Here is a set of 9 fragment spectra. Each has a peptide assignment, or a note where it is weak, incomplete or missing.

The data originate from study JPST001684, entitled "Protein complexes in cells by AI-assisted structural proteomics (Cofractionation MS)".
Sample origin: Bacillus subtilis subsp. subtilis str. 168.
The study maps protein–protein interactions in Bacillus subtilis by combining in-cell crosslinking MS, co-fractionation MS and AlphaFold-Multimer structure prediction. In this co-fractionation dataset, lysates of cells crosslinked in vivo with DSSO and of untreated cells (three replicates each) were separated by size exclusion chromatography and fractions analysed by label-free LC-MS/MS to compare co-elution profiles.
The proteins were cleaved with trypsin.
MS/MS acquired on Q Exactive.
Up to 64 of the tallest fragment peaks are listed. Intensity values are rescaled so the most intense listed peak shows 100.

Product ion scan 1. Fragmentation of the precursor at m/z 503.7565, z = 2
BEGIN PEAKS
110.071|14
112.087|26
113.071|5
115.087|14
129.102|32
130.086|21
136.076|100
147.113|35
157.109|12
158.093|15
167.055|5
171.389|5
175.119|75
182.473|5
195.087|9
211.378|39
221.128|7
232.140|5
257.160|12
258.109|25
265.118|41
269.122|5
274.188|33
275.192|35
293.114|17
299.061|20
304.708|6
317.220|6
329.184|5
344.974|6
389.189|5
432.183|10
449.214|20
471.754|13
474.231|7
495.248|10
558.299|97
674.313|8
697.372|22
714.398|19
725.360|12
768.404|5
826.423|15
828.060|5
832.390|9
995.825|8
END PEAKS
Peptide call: YERPQTGR, 99%
PTMs: none | Error: -0.7 ppm | Explained intensity: 55% | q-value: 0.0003 | From protein: Histidine--tRNA ligase (hisS, O32039) | Protein positions: 114-121 | Precursor neutral mass: 1005.498 Da
Assignments:
- y1 +R, 175.119
- y2 +G, 232.140
- y5 +PQT, 558.299
- y6 +R, 714.398
- b2 +YE, 293.114
- b3 +R, 449.214
- b7, 832.390
- y1-H2O, 157.109
- y1-NH3, 158.093
- y6-NH3, 697.372
- y7-NH3, 826.423
- b3-NH3, 432.183
- a2, 265.118
- prec-NH3++, 495.248
- imm(R-NH3), 112.087
- imm(Y), 136.076

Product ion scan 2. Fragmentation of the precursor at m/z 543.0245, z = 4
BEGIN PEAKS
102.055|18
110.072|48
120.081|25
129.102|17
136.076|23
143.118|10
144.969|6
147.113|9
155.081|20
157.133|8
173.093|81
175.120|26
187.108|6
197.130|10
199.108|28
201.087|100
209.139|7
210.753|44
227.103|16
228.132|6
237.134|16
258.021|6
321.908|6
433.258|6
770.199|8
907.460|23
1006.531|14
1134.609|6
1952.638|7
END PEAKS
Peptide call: AELPEGMAVHQVFEEQAKR, 90%
PTMs: none | Error: +0.2 ppm | Explained intensity: 68% | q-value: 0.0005 | From protein: Surfactin synthase subunit 2 (srfAB, Q04747) | Protein positions: 459-477 | Precursor neutral mass: 2168.069 Da
Assignments:
- y1 +R, 175.120
- y7, 907.460
- y8 +V, 1006.531
- y9 +Q, 1134.609
- b2 +AE, 201.087
- a2, 173.093
- int(PE-CO), 199.108
- int(VH-CO), 209.139
- int(PE), 227.103
- int(VH), 237.134
- imm(E), 102.055
- imm(H), 110.072
- imm(F), 120.081

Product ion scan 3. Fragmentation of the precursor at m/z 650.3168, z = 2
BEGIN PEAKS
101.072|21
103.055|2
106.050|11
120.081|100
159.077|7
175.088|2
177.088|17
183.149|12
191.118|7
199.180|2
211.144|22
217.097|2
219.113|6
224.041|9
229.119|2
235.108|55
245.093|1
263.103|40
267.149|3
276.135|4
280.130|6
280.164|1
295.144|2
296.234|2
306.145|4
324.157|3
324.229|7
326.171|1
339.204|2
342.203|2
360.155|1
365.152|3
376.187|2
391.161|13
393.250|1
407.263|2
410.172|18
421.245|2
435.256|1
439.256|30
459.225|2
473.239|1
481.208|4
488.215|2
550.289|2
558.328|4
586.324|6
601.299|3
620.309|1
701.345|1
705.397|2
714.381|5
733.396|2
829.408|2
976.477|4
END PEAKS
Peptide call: DFQPLIDFFAS, 99%
PTMs: none | Error: +0.6 ppm | Explained intensity: 89% | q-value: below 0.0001 | From protein: General stress protein 30 (yxaB, P42101) | Protein positions: 333-343 | Precursor neutral mass: 1298.619 Da
Assignments:
- y1 +S, 106.050
- y2 +A, 177.088
- y3 +F, 324.157
- b2 +DF, 263.103
- b3 +Q, 391.161
- b4 +P, 488.215
- b5 +L, 601.299
- b6 +I, 714.381
- b7 +D, 829.408
- b8 +F, 976.477
- y2-H2O, 159.077
- y3-H2O, 306.145
- b2-H2O, 245.093
- a2, 235.108
- int(PL-CO), 183.149
- int(FA-CO), 191.118
- int(PL), 211.144
- int(FA), 219.113
- int(ID), 229.119
- int(FF-CO), 267.149
- int(FQ), 276.135
- int(FF), 295.144
- int(PLI), 324.229
- int(QPL), 339.204
- int(LID), 342.203
- int(IDF), 376.187
- int(DFF), 410.172
- int(PLID), 439.256
- int(DFFA), 481.208
- int(PLIDF), 586.324
- int(PLIDFF), 733.396
- imm(Q), 101.072
- imm(F), 120.081

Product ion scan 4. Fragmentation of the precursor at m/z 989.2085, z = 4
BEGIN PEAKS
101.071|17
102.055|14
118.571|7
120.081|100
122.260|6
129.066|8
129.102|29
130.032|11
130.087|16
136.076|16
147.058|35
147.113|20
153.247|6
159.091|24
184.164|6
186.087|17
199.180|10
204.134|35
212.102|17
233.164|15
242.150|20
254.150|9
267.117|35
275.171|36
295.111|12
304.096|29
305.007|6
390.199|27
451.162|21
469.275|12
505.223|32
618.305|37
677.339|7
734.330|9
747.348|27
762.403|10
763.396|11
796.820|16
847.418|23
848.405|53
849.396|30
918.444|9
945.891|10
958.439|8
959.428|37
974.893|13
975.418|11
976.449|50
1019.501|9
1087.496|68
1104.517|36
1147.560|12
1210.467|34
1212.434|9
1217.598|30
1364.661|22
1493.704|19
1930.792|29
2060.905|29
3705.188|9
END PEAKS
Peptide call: MYGLSC[+71.0371]HAM[+15.9949]EPNNGINAGILLC[+71.0371]EFLQQTELDDAGK, 85%
From protein: Putative dipeptidase YtjP (ytjP, O34944) | Protein positions: 262-296 | Precursor neutral mass: 3952.805 Da
Assignments:
- y1 +K, 147.113
- y2 +G, 204.134
- y3 +A, 275.171
- y4 +D, 390.199
- y5 +D, 505.223
- y6 +L, 618.305
- y7 +E, 747.348
- y8 +T, 848.405
- y9 +Q, 976.449
- y10 +Q, 1104.517
- y11 +L, 1217.598
- y12 +F, 1364.661
- y13 +E, 1493.704
- b2 +MY, 295.111
- b10, 1210.467
- b14++, 796.820
- b17++ +INA, 945.891
- b19 +GI, 2060.905
- b20++ +L, 1087.496
- y1-H2O, 129.102
- y1-NH3, 130.087
- y9-H2O, 958.439
- y9-NH3, 959.428
- b18-NH3, 1930.792
- a2, 267.117
- int(AG), 129.066
- int(NA), 186.087
- int(PN), 212.102
- int(LQ), 242.150
- int(C[+71.0371]E), 304.096
- int(C[+71.0371]EF), 451.162
- imm(Q), 101.071
- imm(E), 102.055
- imm(F), 120.081
- imm(Y), 136.076

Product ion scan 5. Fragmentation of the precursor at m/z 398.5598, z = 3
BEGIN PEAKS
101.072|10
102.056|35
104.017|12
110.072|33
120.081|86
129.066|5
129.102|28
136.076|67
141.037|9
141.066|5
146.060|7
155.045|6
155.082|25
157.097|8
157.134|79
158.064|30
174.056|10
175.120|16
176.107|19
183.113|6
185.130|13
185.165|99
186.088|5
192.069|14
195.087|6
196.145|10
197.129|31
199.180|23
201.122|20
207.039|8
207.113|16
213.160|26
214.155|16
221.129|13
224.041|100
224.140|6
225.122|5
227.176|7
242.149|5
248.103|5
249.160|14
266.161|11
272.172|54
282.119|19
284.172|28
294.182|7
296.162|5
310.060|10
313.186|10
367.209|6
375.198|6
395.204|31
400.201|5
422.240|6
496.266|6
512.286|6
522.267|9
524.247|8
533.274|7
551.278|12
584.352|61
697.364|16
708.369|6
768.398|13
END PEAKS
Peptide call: AIQLAGQIDHK, 99%
PTMs: none | Error: +1.0 ppm | Explained intensity: 20% | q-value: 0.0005 | From protein: Uncharacterized protein YaaN (yaaN, P37535) | Protein positions: 51-61 | Precursor neutral mass: 1192.658 Da
Assignments:
- y2 +HK, 284.172
- y4 +ID, 512.286
- y6 +GQ, 697.364
- y7 +A, 768.398
- b2 +AI, 185.130
- b3 +Q, 313.186
- y1-H2O, 129.102
- y2-H2O, 266.161
- y9-H2O++, 496.266
- b3-NH3, 296.162
- a2, 157.134
- imm(Q), 101.072
- imm(H), 110.072

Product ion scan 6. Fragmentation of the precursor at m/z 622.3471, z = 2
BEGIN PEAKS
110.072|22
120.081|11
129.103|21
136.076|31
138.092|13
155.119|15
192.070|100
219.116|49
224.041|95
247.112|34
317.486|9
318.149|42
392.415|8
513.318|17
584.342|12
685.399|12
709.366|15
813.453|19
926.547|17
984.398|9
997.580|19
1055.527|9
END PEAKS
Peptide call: M(ox)VALQTAPQIR, 99%
PTMs: oxidation on M1 | Error: +3.4 ppm | Explained intensity: 38% | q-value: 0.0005 | From protein: Uncharacterized protein YceH (yceH, O34833) | Protein positions: 224-234 | Precursor neutral mass: 1242.680 Da
Assignments:
- y4, 513.318
- y5 +A, 584.342
- y6 +T, 685.399
- y7 +Q, 813.453
- y8 +L, 926.547
- y9 +A, 997.580
- b2 +M(ox)V, 247.112
- b3 +A, 318.149
- a2, 219.116

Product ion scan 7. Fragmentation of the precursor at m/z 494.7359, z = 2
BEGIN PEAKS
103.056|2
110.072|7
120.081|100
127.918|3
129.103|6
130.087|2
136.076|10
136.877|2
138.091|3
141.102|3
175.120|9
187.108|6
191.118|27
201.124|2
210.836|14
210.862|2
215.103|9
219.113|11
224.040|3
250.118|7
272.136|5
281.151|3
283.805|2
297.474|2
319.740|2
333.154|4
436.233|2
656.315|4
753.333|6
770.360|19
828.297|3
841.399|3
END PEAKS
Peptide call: FANYGFNR, 99%
PTMs: none | Error: +1.0 ppm | Explained intensity: 71% | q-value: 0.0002 | From protein: DNA polymerase III subunit alpha (dnaE, O34623) | Protein positions: 720-727 | Precursor neutral mass: 987.457 Da
Assignments:
- y1 +R, 175.120
- y3 +FN, 436.233
- y5 +YG, 656.315
- y6 +N, 770.360
- y7 +A, 841.399
- b2 +FA, 219.113
- b3 +N, 333.154
- y2-NH3, 272.136
- y6-NH3, 753.333
- a2, 191.118
- imm(F), 120.081
- imm(Y), 136.076

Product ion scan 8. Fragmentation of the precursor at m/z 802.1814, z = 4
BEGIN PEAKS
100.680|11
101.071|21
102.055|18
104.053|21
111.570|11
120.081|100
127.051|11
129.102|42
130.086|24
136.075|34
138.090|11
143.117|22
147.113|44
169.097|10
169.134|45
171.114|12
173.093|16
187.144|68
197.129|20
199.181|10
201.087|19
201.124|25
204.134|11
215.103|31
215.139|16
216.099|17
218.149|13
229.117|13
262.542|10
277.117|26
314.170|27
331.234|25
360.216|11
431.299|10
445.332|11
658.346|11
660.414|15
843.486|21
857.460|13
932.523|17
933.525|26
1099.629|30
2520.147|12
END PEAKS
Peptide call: EAIDTLKGEGPEDLHELVLTLGSQMVVLAK, 60%
Precursor neutral mass: 3204.696 Da
Assignments:
- y1 +K, 147.113
- y2 +A, 218.149
- y3 +L, 331.234
- y6 +MVV, 660.414
- y9 +GSQ, 932.523
- b2 +EA, 201.087
- b3 +I, 314.170
- y1-H2O, 129.102
- y1-NH3, 130.086
- y2-NH3, 201.124
- a1, 102.055
- a2, 173.093
- imm(Q), 101.071
- imm(M), 104.053

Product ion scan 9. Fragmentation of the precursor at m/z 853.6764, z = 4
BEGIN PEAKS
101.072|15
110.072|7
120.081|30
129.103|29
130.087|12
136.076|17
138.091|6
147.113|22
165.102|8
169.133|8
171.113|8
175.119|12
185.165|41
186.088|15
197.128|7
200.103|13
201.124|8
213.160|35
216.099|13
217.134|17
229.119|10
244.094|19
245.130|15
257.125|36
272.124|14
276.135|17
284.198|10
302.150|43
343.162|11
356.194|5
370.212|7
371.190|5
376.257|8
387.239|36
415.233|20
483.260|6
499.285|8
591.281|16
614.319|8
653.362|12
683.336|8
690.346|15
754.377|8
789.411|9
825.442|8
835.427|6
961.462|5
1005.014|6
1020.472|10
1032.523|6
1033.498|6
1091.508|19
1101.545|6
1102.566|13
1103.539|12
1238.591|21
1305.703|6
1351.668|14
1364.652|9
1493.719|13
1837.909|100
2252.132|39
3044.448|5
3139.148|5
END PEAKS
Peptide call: FQSDIVVGDAQPFGIPSAYGGPHC[+71.0371]GFFAVTKK, 90%
From protein: Probable glycine dehydrogenase (decarboxylating) subunit 1 (gcvPA, P54376) | Protein positions: 255-286 | Precursor neutral mass: 3410.676 Da
Assignments:
- y1 +K, 147.113
- y3 +TK, 376.257
- y17, 1837.909
- y21, 2252.132
- b2 +FQ, 276.135
- b5 +SDI, 591.281
- b6 +V, 690.346
- b7 +V, 789.411
- b9 +GD, 961.462
- y1-H2O, 129.103
- y1-NH3, 130.087
- int(GDA), 244.094
- int(VGD), 272.124
- int(PFG), 302.150
- int(VGDA), 343.162
- int(VVGD), 371.190
- int(PFGI), 415.233
- imm(Q), 101.072
- imm(H), 110.072
- imm(F), 120.081
- imm(Y), 136.076